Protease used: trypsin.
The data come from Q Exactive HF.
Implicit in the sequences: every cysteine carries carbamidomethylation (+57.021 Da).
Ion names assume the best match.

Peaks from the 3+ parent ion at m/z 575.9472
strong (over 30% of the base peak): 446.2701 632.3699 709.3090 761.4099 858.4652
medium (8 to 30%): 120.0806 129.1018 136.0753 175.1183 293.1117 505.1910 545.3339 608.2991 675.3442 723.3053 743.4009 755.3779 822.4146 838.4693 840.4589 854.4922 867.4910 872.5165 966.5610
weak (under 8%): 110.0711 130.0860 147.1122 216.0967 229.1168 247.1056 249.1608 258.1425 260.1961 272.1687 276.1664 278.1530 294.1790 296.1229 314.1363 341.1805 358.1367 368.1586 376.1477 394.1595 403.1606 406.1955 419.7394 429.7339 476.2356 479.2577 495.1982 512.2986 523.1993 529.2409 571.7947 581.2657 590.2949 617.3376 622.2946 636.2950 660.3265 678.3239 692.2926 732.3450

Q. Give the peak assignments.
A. 175.1183 -> y1 +R | 276.1664 -> y2 +T | 446.2701 -> y4 +GL | 545.3339 -> y5 +V | 632.3699 -> y6 +S | 761.4099 -> y7 +E | 858.4652 -> y8 +P | 429.7339 -> y8^2 | 394.1595 -> b3 +ETY | 523.1993 -> b4 +E | 636.2950 -> b5 +I | 743.4009 -> y7-18 | 840.4589 -> y8-18 | 376.1477 -> b3-18 | 505.1910 -> b4-18 | 293.1117 -> int YE | 406.1955 -> int YEI | 136.0753 -> immonium Y

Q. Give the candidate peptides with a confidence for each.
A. ETYEIMTPESVGLTR - secure, 99%

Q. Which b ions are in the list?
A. b3, b4 and b5.

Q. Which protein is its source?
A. 2-isopropylmalate synthase (PPAR00522_LOCUS18002, A0A7S0VD69, Polytomella parva), residues 373 to 387.

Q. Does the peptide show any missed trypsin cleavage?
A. Zero.

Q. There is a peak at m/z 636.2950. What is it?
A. Assignment for m/z 636.2950: b5, i.e. the first 5 residues (ETYEI), charge 1+.